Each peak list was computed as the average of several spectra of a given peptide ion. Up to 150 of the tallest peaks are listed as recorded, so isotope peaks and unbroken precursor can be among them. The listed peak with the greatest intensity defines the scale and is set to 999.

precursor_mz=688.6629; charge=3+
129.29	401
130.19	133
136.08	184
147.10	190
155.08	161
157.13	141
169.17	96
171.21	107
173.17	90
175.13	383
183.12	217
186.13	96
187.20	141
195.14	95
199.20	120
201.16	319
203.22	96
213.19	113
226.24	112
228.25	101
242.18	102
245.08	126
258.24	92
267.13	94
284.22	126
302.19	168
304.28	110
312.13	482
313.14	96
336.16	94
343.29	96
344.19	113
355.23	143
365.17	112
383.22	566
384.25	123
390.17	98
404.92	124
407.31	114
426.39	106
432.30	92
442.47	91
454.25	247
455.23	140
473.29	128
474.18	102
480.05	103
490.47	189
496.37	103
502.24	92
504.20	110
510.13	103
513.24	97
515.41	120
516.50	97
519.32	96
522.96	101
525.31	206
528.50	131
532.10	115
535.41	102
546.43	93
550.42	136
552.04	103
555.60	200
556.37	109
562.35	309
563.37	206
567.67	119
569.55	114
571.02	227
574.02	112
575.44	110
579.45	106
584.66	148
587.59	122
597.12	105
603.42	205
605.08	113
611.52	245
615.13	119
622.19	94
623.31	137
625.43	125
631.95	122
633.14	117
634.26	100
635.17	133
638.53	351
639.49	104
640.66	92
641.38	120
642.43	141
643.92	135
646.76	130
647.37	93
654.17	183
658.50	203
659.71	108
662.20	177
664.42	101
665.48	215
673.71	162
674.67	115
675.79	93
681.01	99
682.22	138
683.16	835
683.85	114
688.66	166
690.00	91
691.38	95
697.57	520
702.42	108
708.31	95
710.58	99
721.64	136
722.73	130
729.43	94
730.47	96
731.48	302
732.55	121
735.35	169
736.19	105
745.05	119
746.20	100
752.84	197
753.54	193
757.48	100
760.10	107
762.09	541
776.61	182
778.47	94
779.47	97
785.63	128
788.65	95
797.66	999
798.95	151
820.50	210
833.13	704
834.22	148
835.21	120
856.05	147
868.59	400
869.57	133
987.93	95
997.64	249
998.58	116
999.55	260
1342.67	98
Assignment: QAEAAAETASHEHQLSVER
Probability: 0.99
Calculated monoisotopic mass: 2062.9668 Da; Explained intensity: 27%; Bond coverage: 10 of 18; Order not shown by the fragments: Q1-A4, T8-A9, S10-H11, E12-H13, L15-V17
Explained peaks:
m/z 175.13: y1
m/z 304.28: y2
m/z 603.42: y5
m/z 731.48: y6
m/z 997.64: y8
m/z 611.52: y10 2+
m/z 697.57: y12 2+
m/z 762.09: y13 2+
m/z 797.66: y14 2+
m/z 833.13: y15 2+
m/z 157.13: y1-H2O
m/z 473.29: y4-NH3
m/z 183.12: b2-NH3
m/z 383.22: b4-NH3
m/z 454.25: b5-NH3
m/z 525.31: b6-NH3 or b11-H2O 2+
m/z 868.59: y7 or y16 2+
m/z 384.25: b4-NH3 isotope
m/z 732.55: y6 isotope
m/z 998.58: y8 isotope

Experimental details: The sample originates from Zea mays. Precursor fragmentation: HCD. Expect fragment mass errors of up to 0.5 m/z.